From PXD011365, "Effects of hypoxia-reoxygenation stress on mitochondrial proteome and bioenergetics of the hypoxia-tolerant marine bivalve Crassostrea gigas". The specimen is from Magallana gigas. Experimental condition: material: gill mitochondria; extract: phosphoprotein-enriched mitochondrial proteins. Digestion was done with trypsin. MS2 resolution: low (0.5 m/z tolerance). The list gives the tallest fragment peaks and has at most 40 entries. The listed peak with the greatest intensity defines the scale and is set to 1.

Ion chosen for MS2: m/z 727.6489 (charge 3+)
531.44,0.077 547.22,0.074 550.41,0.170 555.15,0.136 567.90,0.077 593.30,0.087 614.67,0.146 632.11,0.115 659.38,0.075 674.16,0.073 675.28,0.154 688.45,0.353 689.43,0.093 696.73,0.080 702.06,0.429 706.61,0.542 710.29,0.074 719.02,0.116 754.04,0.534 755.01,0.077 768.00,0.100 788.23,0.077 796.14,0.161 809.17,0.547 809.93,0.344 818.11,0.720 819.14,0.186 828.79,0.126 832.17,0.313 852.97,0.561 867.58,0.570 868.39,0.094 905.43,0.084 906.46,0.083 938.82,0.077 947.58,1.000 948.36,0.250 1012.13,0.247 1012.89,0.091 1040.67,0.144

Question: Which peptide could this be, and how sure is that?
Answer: TGEC[Carbamidomethyl]VQMFEGHDSDINSVR
How sure: 0.99

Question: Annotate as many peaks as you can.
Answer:
547.22 → b(5)
550.41 → y(10)^2+
614.67 → y(11)^2+
632.11 → y(16)^3+
675.28 → b(6)
688.45 → y(12)^2+
696.73 → b(12)^2+
754.04 → y(13)^2+
818.11 → y(14)^2+
867.58 → y(15)^2+
905.43 → y(8)
947.58 → y(16)^2+
1012.13 → y(17)^2+
1040.67 → y(18)^2+

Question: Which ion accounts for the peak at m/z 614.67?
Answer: Identity of m/z 614.67: y(11)^2+ - the last 11 residues (EGHDSDINSVR), charge 2+.

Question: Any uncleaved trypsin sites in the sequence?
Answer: Zero missed sites.